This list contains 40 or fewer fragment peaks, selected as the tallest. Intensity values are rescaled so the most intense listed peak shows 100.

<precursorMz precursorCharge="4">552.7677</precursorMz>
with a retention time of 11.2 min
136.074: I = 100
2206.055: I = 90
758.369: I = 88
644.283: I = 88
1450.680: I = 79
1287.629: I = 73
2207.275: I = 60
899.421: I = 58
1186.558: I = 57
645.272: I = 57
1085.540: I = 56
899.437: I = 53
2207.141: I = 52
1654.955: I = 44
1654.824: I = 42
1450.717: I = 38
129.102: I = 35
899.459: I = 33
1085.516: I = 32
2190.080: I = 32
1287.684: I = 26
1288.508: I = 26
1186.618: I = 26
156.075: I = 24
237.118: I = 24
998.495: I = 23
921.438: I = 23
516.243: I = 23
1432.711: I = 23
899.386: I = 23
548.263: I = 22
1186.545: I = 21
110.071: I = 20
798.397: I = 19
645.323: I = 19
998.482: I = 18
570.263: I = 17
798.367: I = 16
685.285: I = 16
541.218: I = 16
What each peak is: 156.075 (y1 +H), 570.263 (y4 +REE), 685.285 (y5 +D), 798.367 (y6 +L), 899.421 (y7 +T), 998.495 (y8 +V), 1085.516 (y9 +S), 1186.558 (y10 +T), 1287.629 (y11 +T), 1450.680 (y12 +Y), 516.243 (b5), 645.272 (b6 +E), 758.369 (b7 +I), 921.438 (b8 +Y), 1432.711 (y12-H2O), 548.263 (precursor-H2O^4), 110.071 (immonium H), 136.074 (immonium Y)
Suggested sequence: NKDTGEIYTTSVTLDREEH - very strong, 98%
Formula: C92H146N26O37 | Monoisotopic mass: 2207.0342 Da | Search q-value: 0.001 | Organism: Homo sapiens | Order not shown by the fragments: N1-G5, R16-E18

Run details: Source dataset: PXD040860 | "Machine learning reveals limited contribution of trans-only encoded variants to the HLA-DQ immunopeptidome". Sample origin: Homo sapiens. Conditions of this sample: run type: fraction series; strain: IHW09060; material: HLA-homozygous B lymphoblastoid cells; medium: RPMI with 15% fetal bovine serum and sodium pyruvate; extract: HLA-DQ-bound peptides (SPVL3 antibody affinity eluate); fraction: RP-HPLC fraction 19. No protease was used to prepare these peptides. Acquisition instrument: TripleTOF 5600.